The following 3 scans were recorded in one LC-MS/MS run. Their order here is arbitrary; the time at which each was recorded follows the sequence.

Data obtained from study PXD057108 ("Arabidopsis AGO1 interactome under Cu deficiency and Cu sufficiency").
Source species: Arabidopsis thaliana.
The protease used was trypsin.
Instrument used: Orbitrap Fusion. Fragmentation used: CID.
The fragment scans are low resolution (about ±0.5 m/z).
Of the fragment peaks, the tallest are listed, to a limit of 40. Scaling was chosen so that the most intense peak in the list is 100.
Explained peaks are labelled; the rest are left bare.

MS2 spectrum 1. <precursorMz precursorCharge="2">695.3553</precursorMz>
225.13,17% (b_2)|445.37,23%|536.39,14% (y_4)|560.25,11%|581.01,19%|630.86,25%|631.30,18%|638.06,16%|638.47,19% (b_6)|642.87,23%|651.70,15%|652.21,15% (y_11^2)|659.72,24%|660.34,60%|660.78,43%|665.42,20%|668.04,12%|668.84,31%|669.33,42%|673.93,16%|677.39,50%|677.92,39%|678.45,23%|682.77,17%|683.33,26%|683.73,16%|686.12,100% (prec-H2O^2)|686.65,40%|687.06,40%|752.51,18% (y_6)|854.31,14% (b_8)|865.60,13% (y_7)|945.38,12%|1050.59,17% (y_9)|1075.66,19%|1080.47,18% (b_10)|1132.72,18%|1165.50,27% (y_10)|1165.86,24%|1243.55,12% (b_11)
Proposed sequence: SHDGQITDIIYK, probability 0.99
tR = 42.7 min

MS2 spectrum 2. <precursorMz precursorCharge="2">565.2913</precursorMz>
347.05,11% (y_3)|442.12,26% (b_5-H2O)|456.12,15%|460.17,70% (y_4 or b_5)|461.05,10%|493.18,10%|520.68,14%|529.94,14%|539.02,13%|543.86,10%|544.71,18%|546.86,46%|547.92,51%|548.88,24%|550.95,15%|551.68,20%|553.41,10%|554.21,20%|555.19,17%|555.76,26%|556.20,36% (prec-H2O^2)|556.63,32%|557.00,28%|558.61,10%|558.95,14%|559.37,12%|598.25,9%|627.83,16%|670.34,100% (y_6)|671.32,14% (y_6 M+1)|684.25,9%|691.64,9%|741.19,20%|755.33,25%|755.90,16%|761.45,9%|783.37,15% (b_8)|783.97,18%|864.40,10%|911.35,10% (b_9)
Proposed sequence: ESTAAPLLQEA, probability 0.99
tR = 53.5 min

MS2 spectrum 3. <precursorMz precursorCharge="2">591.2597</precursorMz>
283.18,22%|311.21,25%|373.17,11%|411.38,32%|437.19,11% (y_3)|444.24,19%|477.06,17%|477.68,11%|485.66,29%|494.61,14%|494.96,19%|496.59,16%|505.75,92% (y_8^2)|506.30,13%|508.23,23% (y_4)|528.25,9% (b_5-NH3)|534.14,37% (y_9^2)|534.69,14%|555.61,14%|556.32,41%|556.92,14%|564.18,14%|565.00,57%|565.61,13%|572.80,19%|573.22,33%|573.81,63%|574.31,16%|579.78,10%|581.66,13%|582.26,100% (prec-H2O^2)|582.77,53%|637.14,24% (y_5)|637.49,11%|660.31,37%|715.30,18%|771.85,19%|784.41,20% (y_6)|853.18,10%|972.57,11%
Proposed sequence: NGPEFEAMMR, probability 0.99
tR = 47.7 min